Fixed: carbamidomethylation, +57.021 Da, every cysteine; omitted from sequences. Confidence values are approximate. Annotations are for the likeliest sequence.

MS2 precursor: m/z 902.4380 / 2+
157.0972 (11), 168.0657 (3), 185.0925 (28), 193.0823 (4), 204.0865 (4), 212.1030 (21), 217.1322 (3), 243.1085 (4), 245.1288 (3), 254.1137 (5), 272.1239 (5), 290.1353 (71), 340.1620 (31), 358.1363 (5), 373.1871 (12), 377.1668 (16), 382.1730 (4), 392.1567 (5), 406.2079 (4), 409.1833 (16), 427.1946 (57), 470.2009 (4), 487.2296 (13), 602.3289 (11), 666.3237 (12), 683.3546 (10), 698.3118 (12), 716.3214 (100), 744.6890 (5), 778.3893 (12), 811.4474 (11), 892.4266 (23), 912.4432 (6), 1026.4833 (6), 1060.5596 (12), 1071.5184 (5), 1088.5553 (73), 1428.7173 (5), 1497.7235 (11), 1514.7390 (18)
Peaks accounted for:
193.0823 → y2 +SS
290.1353 → y3 +P
377.1668 → y4 +S
716.3214 → y7 +PNQ
912.4432 → y9 +PV
1026.4833 → y10 +N
406.2079 → b4
778.3893 → b7 +PFQ
892.4266 → b8 +N
1088.5553 → b10 +PV
1514.7390 → b14
272.1239 → y3-H2O
698.3118 → y7-H2O
1071.5184 → b10-NH3
1497.7235 → b14-NH3
1060.5596 → a10
157.0972 → int SP-CO
185.0925 → int SP
212.1030 → int NP
217.1322 → int PF-CO
243.1085 → int QN
245.1288 → int PF
340.1620 → int QNP
373.1871 → int PFQ
427.1946 → int PNQS
487.2296 → int PFQN
683.3546 → int PFQNPV
Putative peptide: GGYKPFQNPVPNQSPSS
Confidence in the match: 90%
Theoretical neutral mass: 1802.8588 Da
Backbone bonds with an ion: 7 of 16
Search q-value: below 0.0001
Protein match: Interleukin-4 receptor subunit alpha (Il4r, P16382)
Protein's organism: Mus musculus
Neutral mass: 1802.861 Da
Residues whose order the peaks leave open: G1-K4, P5-Q7, P9-V10, P11-Q13

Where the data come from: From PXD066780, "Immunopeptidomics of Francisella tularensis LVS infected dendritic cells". Enzyme: none (no digestion step). Data were collected on Q Exactive.